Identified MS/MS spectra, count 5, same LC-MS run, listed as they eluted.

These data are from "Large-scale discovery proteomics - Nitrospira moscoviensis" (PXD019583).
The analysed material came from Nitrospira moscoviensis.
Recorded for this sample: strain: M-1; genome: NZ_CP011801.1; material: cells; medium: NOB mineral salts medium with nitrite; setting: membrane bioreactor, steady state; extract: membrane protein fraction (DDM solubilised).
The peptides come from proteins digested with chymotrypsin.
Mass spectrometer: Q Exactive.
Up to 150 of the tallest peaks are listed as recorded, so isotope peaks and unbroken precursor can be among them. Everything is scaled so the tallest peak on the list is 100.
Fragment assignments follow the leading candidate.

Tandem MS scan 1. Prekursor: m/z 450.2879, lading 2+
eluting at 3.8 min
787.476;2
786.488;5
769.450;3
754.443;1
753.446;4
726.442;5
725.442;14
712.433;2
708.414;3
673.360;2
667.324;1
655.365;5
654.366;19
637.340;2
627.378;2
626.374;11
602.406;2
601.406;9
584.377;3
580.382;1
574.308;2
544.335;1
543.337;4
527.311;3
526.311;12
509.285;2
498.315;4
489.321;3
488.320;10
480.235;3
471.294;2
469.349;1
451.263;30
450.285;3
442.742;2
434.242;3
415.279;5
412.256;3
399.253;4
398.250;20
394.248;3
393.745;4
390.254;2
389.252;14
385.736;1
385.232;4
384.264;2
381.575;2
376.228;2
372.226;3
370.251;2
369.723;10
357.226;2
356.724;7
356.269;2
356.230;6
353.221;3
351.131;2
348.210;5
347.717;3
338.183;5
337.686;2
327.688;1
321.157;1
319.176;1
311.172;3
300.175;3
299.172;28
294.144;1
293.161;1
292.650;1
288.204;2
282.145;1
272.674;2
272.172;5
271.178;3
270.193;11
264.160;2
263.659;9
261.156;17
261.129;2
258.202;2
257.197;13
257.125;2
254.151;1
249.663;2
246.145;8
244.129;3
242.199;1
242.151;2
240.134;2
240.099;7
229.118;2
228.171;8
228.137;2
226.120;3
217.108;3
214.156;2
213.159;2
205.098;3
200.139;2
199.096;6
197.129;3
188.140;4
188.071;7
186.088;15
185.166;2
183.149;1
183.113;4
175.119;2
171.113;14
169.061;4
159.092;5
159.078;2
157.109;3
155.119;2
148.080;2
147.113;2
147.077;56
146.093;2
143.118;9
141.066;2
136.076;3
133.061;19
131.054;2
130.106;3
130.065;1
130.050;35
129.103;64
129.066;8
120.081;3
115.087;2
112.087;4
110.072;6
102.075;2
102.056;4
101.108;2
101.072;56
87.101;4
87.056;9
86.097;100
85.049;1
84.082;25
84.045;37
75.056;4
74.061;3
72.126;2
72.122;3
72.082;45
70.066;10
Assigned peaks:
mz,ion
133.061,y(1)+
261.156,y(2)+
389.252,y(3)+
488.320,y(4)+
601.406,y(5)+
786.488,y(7)+
393.745,y(7)++
171.113,b(2)+
299.172,b(3)+
412.256,b(4)+
384.264,b(7)++
244.129,y(2)-NH3+
372.226,y(3)-NH3+
471.294,y(4)-NH3+
584.377,y(5)-NH3+
712.433,y(6)-NH3+
356.724,y(6)-NH3++
385.232,y(7)-NH3++
282.145,b(3)-NH3+
143.118,a(2)+
271.178,a(3)+
450.285,p++
356.269,internal-VKK
469.349,internal-LVKK
72.082,immonium V
84.045,immonium Q-NH3
84.082,immonium K-NH3
86.097,immonium L/I
87.056,immonium N
101.072,immonium Q
101.108,immonium K
85.049,immonium Q-NH3 M+1
87.101,immonium L/I M+1
102.075,immonium Q M+1
300.175,b(3)+ M+1
357.226,y(6)-NH3++ M+1
385.736,y(7)-NH3++ M+1
390.254,y(3)+ M+1
394.248,y(7)++ M+1
489.321,y(4)+ M+1
602.406,y(5)+ M+1
Interpretation: LGQLVKKN, firm
PTMs: none | Theoretical neutral mass: 898.5600 Da | Mass error: +1.4 ppm | Bonds covered: 7 of 7 | Organism: Nitrospira moscoviensis

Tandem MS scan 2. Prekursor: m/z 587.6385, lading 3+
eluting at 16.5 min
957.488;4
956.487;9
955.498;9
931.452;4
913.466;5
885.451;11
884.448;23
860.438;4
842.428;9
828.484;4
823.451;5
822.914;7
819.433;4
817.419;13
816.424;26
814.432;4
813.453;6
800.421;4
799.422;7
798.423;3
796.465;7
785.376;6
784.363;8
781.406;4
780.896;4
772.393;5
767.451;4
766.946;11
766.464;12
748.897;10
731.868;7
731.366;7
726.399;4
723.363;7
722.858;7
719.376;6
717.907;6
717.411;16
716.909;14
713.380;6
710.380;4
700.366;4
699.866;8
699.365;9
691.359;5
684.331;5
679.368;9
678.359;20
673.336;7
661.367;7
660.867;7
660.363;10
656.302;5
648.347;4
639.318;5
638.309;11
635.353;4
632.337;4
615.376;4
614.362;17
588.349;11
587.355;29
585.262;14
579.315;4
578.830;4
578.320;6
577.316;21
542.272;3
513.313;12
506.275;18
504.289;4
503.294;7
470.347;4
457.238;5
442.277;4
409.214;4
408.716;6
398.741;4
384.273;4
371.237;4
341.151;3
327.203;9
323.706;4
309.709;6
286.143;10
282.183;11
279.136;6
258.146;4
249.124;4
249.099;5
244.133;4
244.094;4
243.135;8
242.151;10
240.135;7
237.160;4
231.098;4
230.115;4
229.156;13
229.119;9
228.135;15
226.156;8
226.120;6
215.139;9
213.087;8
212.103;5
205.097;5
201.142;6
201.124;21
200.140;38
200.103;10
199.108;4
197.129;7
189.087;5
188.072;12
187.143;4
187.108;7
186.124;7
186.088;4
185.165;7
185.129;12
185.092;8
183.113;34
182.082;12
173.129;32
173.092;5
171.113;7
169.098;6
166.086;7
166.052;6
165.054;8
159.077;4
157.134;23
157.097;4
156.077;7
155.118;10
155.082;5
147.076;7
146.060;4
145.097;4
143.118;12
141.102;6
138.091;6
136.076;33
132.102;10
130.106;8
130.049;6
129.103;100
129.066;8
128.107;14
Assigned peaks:
mz,ion
166.052,y(1)+
279.136,y(2)+
506.275,y(4)+
577.316,y(5)+
678.359,y(6)+
731.366,y(13)++
780.896,y(14)++
201.124,b(2)+
884.448,b(8)+
955.498,b(9)+
542.272,b(10)++
798.423,b(15)++
215.139,y(2)-CH4SO+
371.237,y(3)-CH4SO+
442.277,y(4)-CH4SO+
513.313,y(5)-CH4SO+
614.362,y(6)-CH4SO+
660.363,y(6)-H2O+
813.453,y(8)-CH4SO+
860.438,y(8)-NH3+
699.365,y(13)-CH4SO++
722.858,y(13)-NH3++
748.897,y(14)-CH4SO++
772.393,y(14)-NH3++
822.914,y(15)-NH3++
183.113,b(2)-H2O+
282.183,b(3)-H2O+
173.129,a(2)+
585.262,internal-PRDTD
656.302,internal-PRDTDA
578.320,y(5)+ M+1
661.367,y(6)-H2O+ M+1
679.368,y(6)+ M+1
699.866,y(13)-CH4SO++ M+1
700.366,y(13)-CH4SO++ M+2
723.363,y(13)-NH3++ M+1
731.868,y(13)++ M+1
885.451,b(8)+ M+1
Interpretation: VTVPRDTDAQTAARIM(ox), firm
PTMs: oxidation on M16 | Theoretical neutral mass: 1759.8887 Da | Mass error: +2.8 ppm | Bonds covered: 9 of 15 | Organism: Nitrospira moscoviensis

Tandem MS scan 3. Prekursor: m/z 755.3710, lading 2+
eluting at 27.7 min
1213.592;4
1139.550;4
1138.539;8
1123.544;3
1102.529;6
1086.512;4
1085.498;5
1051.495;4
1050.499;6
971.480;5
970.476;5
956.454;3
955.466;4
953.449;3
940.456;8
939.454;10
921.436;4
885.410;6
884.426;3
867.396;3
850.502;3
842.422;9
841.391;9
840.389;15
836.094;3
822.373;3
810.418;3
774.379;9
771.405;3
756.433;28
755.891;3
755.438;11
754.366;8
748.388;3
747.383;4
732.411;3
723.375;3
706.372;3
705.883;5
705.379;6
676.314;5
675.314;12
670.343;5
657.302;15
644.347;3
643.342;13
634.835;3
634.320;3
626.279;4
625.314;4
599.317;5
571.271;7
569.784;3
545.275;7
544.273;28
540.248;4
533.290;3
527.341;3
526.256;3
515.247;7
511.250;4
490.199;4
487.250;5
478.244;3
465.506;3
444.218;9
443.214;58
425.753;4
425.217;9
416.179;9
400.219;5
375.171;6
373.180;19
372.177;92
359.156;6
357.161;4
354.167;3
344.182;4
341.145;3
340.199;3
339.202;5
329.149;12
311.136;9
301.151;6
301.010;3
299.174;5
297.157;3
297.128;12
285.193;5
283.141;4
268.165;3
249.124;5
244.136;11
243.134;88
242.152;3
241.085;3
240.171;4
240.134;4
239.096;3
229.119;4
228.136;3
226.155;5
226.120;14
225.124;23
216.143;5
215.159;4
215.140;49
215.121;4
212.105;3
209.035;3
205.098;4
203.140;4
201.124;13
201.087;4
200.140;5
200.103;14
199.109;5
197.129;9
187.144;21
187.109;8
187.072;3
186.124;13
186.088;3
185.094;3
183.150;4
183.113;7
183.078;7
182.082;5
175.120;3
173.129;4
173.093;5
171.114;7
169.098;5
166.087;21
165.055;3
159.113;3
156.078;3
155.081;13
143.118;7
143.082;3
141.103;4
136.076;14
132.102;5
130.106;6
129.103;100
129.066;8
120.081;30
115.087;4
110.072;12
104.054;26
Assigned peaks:
mz,ion
166.087,y(1)+
297.128,y(2)+
425.217,y(3)+
540.248,y(4)+
840.389,y(7)+
939.454,y(8)+
1138.539,y(10)+
569.784,y(10)++
243.134,b(2)+
372.177,b(3)+
443.214,b(4)+
571.271,b(5)+
670.343,b(6)+
970.476,b(9)+
1085.498,b(10)+
1213.592,b(11)+
822.373,y(7)-H2O+
921.436,y(8)-H2O+
1050.499,y(9)-NH3+
225.124,b(2)-H2O+
354.167,b(3)-H2O+
953.449,b(9)-NH3+
215.140,a(2)+
344.182,a(3)+
173.093,internal-EA-CO
183.078,internal-EA-H2O
186.124,internal-GK
200.103,internal-AQ
200.140,internal-QV-CO
201.087,internal-EA
228.136,internal-QV
285.193,internal-VGK
301.151,internal-GKD
359.156,internal-KDD
375.171,internal-DKM
400.219,internal-VGKD
416.179,internal-GKDD
487.250,internal-KDDK
490.199,internal-DDKM
104.054,immonium M
120.081,immonium F
216.143,a(2)+ M+1
244.136,b(2)+ M+1
373.180,b(3)+ M+1
444.218,b(4)+ M+1
841.391,y(7)+ M+1
940.456,y(8)+ M+1
971.480,b(9)+ M+1
1051.495,y(9)-NH3+ M+1
1139.550,y(10)+ M+1
Interpretation: (fo)-TIEAQVGKDDKMF, good
PTMs: formylation on the N-terminus | Theoretical neutral mass: 1508.7181 Da | Mass error: +6.2 ppm | Bonds covered: 9 of 12 | Organism: Nitrospira moscoviensis

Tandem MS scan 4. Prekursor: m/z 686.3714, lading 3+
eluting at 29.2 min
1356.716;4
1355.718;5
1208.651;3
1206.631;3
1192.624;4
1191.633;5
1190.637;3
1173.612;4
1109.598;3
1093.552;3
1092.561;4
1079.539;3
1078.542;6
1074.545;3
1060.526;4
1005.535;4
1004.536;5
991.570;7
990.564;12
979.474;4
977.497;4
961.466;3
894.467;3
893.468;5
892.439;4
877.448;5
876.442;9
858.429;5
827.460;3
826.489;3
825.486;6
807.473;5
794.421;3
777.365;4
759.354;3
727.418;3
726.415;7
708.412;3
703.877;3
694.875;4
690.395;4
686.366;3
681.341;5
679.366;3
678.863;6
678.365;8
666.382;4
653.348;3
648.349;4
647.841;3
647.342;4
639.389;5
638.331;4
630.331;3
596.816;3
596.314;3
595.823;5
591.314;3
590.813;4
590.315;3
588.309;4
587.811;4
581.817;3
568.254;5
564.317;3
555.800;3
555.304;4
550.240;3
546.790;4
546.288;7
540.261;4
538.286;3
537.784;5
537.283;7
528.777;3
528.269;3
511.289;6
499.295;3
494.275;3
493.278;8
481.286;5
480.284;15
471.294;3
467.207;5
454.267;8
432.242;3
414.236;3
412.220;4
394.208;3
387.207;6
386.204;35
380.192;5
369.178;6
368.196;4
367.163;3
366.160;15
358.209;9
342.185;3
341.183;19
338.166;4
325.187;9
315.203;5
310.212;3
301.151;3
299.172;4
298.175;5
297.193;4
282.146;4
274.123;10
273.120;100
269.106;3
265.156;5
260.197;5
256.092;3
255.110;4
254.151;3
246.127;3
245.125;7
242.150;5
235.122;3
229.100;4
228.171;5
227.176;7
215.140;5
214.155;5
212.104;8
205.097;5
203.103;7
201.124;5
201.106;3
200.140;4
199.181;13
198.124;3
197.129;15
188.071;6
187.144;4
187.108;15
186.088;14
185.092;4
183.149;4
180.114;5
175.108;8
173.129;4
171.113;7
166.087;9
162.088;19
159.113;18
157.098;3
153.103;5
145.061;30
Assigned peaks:
mz,ion
166.087,y(1)+
265.156,y(2)+
480.284,y(4)+
666.382,y(6)+
990.564,y(9)+
564.317,y(10)++
1355.718,y(12)+
678.365,y(12)++
145.061,b(2)+
273.120,b(3)+
386.204,b(4)+
255.110,b(3)-H2O+
256.092,b(3)-NH3+
368.196,b(4)-H2O+
369.178,b(4)-NH3+
245.125,a(3)+
358.209,a(4)+
297.193,internal-SVK-H2O
299.172,internal-GQL
315.203,internal-SVK
325.187,internal-PNI
366.160,internal-PMH
412.220,internal-PNIS
414.236,internal-NISV
467.207,internal-TPMH
511.289,internal-PNISV
274.123,b(3)+ M+1
367.163,internal-PMH M+1
387.207,b(4)+ M+1
481.286,y(4)+ M+1
678.863,y(12)++ M+1
679.366,y(12)++ M+2
991.570,y(9)+ M+1
1356.716,y(12)+ M+1
Interpretation: SGQLITTPMHPNISVKSVF isolated at M+1, firm
PTMs: none | Theoretical neutral mass: 2055.0823 Da | Bonds covered: 10 of 18 | Organism: Nitrospira moscoviensis

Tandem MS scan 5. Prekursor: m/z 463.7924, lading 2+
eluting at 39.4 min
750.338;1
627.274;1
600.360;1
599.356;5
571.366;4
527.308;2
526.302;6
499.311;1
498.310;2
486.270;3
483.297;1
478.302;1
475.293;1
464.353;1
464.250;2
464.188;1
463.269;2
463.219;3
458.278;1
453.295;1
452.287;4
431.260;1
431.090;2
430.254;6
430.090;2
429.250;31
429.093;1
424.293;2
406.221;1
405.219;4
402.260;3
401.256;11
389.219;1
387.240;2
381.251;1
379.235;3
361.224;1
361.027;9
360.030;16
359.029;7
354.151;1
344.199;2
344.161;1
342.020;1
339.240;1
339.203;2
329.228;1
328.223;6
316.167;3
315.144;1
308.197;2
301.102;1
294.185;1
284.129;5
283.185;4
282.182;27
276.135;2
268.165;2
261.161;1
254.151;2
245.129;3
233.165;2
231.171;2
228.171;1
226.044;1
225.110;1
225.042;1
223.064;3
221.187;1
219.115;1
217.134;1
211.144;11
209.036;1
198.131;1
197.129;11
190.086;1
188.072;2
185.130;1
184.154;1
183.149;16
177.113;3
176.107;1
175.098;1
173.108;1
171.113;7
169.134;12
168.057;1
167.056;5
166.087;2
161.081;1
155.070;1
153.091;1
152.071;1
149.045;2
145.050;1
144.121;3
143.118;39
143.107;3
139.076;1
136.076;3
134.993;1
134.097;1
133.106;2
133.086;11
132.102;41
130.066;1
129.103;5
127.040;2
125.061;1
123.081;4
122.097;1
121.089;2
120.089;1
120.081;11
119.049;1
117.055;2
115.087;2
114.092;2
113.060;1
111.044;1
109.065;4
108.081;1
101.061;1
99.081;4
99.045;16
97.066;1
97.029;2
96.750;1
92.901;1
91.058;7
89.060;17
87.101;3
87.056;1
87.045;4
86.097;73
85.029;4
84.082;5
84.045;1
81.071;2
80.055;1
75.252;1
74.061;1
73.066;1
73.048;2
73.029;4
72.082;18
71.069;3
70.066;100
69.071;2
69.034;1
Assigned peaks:
mz,ion
132.102,y(1)+
231.171,y(2)+
328.223,y(3)+
475.293,y(4)+
171.113,b(2)+
268.165,b(3)+
381.251,b(4)+
452.287,b(5)+
599.356,b(6)+
114.092,y(1)-H2O+
143.118,a(2)+
424.293,a(5)+
169.134,internal-PV-CO
183.149,internal-LP-CO
185.130,internal-IA
197.129,internal-PV
211.144,internal-LP
217.134,internal-FP-CO
219.115,internal-AF
245.129,internal-FP
282.182,internal-PIA
316.167,internal-AFP
344.199,internal-FPV
429.250,internal-PIAF
526.302,internal-PIAFP
70.066,immonium P
72.082,immonium V
86.097,immonium L/I
120.081,immonium F
71.069,immonium P M+1
87.101,immonium L/I M+1
133.106,y(1)+ M+1
144.121,a(2)+ M+1
184.154,internal-LP-CO M+1
198.131,internal-PV M+1
283.185,internal-PIA M+1
329.228,y(3)+ M+1
430.254,internal-PIAF M+1
431.260,internal-PIAF M+2
453.295,b(5)+ M+1
527.308,internal-PIAFP M+1
600.360,b(6)+ M+1
Interpretation: GLPIAFPVL, good
PTMs: none | Theoretical neutral mass: 925.5637 Da | Mass error: +7.1 ppm | Bonds covered: 7 of 8 | Organism: Nitrospira moscoviensis